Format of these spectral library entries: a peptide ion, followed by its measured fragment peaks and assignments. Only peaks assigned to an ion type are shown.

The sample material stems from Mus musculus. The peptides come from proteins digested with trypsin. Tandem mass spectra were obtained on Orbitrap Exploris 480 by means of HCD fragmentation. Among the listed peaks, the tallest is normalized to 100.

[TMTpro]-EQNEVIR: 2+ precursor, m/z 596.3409
157.109 5 y1-H2O
158.093 12 y1-NH3
175.120 100 y1
271.179 17 y2-NH3
288.205 7 y2
305.216 6 intact tag
372.154 15 internal QNE
387.274 34 y3
434.260 19 b1
471.223 5 internal QNEV
516.317 9 y4
562.319 18 b2
587.333 5 precursor-H2O²⁺
587.827 7 precursor-NH3²⁺
613.333 10 y5-NH3
630.360 6 y5
676.363 28 b3
740.408 6 y6-H2O
741.394 4 y6-NH3
758.420 41 y6
777.412 15 a4
805.407 70 b4
876.481 5 a5
904.477 27 b5
ID confidence: 99%

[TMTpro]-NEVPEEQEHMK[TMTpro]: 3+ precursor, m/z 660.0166
199.109 5 internal PE-CO
227.104 15 internal PE
267.110 5 internal EH
305.216 11 intact tag
356.147 14 internal PEE
360.216 21 y3²⁺
419.260 12 b1
451.323 53 y1
479.761 4 y5-H2O²⁺
484.207 12 internal PEEQ
520.309 6 a2
548.303 61 b2
553.287 5 y6²⁺
582.364 61 y2
613.249 7 internal PEEQE
619.377 20 a3
647.372 100 b3
666.337 16 y8²⁺
698.840 5 b9²⁺
719.424 27 y3
750.310 7 internal PEEQEH
848.467 8 y4
873.470 18 b5
976.525 4 y5
1002.512 15 b6
1130.571 7 b7
1259.614 14 b8
1331.667 28 y8
ID confidence: 99%

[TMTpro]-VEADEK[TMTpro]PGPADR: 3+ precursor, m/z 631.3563
175.120 100 y1
305.216 29 intact tag
404.285 13 b1
438.201 9 internal PGPAD
587.335 16 y8²⁺
612.312 47 y6
640.875 37 b6²⁺
680.368 11 y10²⁺
719.393 30 b4
744.888 10 y11²⁺
848.436 11 b5
1044.617 9 y7
1173.663 9 y8
1416.798 7 b8-H2O
1488.776 8 y11
ID confidence: 95%

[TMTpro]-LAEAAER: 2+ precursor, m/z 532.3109
157.109 3 y1-H2O
158.093 13 y1-NH3
175.120 100 y1
272.126 9 internal AEA
287.136 9 y2-NH3
304.163 5 y2
305.215 3 intact tag
343.163 3 internal AEAA
358.173 4 y3-NH3
375.200 4 y3
390.306 3 a1
401.169 3 internal EAAE
418.300 13 b1
429.211 6 y4-NH3
446.238 30 y4
489.339 10 b2
575.281 3 y5
590.387 5 a3
618.382 27 b3
646.318 13 y6
689.420 24 b4
760.457 17 b5
889.507 7 b6
ID confidence: 99%

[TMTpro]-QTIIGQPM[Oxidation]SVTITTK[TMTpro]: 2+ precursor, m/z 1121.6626
305.216 52 intact tag
433.275 36 b1
451.323 100 y1
534.322 25 b2
552.370 20 y2
647.409 47 b3
653.419 44 y3
760.494 36 b4
817.512 22 b5
850.523 17 y5-NH3
867.550 19 y5
945.576 61 b6
1089.660 14 precursor-CH4SO²⁺
1233.751 32 y9-CH4SO
1297.745 12 y9
ID confidence: 99%

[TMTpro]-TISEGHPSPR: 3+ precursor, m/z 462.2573
157.098 3 internal PS-CO
158.093 8 y1-NH3
167.082 2 internal PS-H2O
167.094 12 internal GH-CO
175.120 25 y1
185.093 4 internal PS
195.089 8 internal GH
228.633 5 y4²⁺
255.147 22 y2-NH3
272.173 11 y2
297.163 5 y5²⁺
305.216 4 intact tag
325.674 2 y6²⁺
342.179 3 y3-NH3
359.205 8 y3
378.269 2 a1
406.264 30 b1
438.248 11 y4-H2O
439.232 5 y4-NH3
456.259 100 y4
491.355 3 a2
501.339 3 b2-H2O
519.349 20 b2
588.371 9 b3-H2O
593.318 5 y5
606.382 12 b3
650.340 12 y6
707.429 5 a4
717.414 3 b4-H2O
735.425 15 b4
761.374 2 y7-H2O
774.437 3 b5-H2O
779.384 3 y7
792.447 40 b5
866.416 14 y8
979.502 6 y9
ID confidence: 99%